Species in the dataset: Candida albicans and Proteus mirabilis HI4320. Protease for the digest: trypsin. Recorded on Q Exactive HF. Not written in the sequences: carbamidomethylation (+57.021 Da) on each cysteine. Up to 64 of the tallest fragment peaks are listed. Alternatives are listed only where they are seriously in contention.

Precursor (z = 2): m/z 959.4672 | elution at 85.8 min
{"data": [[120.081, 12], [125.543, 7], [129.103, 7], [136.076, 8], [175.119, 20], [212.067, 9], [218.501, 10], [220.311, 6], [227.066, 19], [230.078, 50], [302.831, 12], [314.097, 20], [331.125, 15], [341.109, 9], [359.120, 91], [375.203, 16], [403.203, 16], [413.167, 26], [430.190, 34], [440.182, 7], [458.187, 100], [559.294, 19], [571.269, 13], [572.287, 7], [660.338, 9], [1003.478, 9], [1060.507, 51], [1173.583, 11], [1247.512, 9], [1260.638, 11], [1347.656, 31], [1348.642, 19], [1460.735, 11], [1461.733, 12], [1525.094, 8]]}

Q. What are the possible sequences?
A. (ac)-SDNVISSIGTNQTGVNNR - 99%

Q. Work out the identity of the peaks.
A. y1 at 175.119, b2-18 at 227.066, internal DN at 230.078, a3 at 331.125, b3-18 at 341.109, b3 at 359.120, y3 at 403.203, a4 at 430.190, b4-18 at 440.182, b4 at 458.187, y5 at 559.294, b5 at 571.269, y6 at 660.338, y9 at 1003.478, y10 at 1060.507, y11 at 1173.583, y12 at 1260.638, y13 at 1347.656, y14 at 1460.735, y14 M+1 at 1461.733

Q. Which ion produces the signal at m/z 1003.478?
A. Ion: y9. m/z: 1003.478. Corresponds to the last 9 residues (TNQTGVNNR), charge 1+.

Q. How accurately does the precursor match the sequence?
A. m/z calculated: 959.4667. Resulting error: +0.5 ppm.

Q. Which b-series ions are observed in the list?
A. b3, b4 and b5.